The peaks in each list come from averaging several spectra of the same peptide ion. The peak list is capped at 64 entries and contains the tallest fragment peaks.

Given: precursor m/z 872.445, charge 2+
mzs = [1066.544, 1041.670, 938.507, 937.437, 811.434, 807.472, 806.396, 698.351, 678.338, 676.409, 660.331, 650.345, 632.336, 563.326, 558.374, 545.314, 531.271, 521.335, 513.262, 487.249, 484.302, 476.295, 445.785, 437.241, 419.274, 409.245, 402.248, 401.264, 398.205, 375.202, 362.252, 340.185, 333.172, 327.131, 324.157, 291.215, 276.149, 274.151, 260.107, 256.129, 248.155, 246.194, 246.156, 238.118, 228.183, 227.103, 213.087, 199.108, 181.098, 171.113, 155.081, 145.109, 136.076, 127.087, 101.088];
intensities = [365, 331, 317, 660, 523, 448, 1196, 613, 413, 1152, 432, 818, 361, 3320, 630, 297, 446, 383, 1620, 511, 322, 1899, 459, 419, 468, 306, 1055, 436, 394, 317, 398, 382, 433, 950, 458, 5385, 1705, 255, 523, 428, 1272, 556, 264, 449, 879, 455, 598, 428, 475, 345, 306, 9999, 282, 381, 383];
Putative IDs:
* [iTRAQ4plex]-MGPTFGAMMISGQK[iTRAQ4plex] [0.99]
Chemical formula: C70[13C]6H126N18[15N]2O20S3
Monoisotopic mass: 1742.8761 Da
Matched intensity: 75%
Protein's organism: Arabidopsis thaliana
Ion assignments:
intact tag 145.109
y1 291.215
y4 563.326
y3 476.295
b1 276.149
b4-H2O 513.262
a1 248.155
b7 806.396
y5 676.409
y2-NH3 402.248
a5 650.345
b8 937.437
internal-GAM 260.107
internal-PT-H2O 181.098
y2 419.274
internal-GPT-H2O 238.118
b4 531.271
y2-H2O 401.264
b2 333.172
b5-H2O 660.331
internal-PT 199.108
internal-GPT 256.129
b5 678.338
internal-GP-CO 127.087
y9 1066.544
internal-PT-CO 171.113
internal-GP 155.081
y4-H2O 545.314

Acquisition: Source organism: Arabidopsis thaliana. Fragmentation by HCD.